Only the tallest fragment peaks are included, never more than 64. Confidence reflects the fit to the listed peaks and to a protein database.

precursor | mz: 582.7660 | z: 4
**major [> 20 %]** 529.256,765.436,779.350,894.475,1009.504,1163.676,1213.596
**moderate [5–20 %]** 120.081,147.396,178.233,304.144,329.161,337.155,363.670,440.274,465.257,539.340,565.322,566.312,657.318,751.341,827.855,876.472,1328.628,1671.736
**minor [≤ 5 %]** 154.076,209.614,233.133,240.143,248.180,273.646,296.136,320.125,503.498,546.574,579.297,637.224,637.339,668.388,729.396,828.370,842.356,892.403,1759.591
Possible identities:
#1 M(ox)RPQQNGGDDGFDEPEVHRK | almost certain, 99%
Chemical formula: C95H146N32O35S
Calculated mass: 2327.0349 Da
Bonds covered: 13 of 19
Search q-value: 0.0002
Neutral mass: 2327.035 Da
Residues the ladder does not order: M1-R2, P3-Q4, G8-D9, G11-F12, H18-K20
Annotated peaks: y6 765.436 | y10 1213.596 | b4 529.256 | y8 1009.504 | y14²⁺ 779.350 | y7 894.475 | y15 1671.736 | b5 657.318 | b2 304.144 | y11 1328.628 | y7-H2O 876.472 | y4 539.340 | b5²⁺ 329.161 | b4-CH4SO 465.257 | F immonium 120.081 | y3 440.274 | y15-NH3²⁺ 827.855 | b7 828.370 | int(DGF) 320.125 | y5 668.388

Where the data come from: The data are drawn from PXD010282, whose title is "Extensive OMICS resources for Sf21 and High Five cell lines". Species in the dataset: Spodoptera frugiperda and Trichoplusia ni. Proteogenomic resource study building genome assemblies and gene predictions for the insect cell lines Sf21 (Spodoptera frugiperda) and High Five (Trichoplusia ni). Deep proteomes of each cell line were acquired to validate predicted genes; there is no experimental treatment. Experimental condition: strain: High Five; material: cells; extract: tryptic peptides, high pH reversed-phase prefractionated; method: MaxQuant Andromeda peak list, HCD FTMS. Proteolytic enzyme: trypsin. Multiply charged fragments may be listed at their singly charged m/z, since the data were charge-deconvoluted.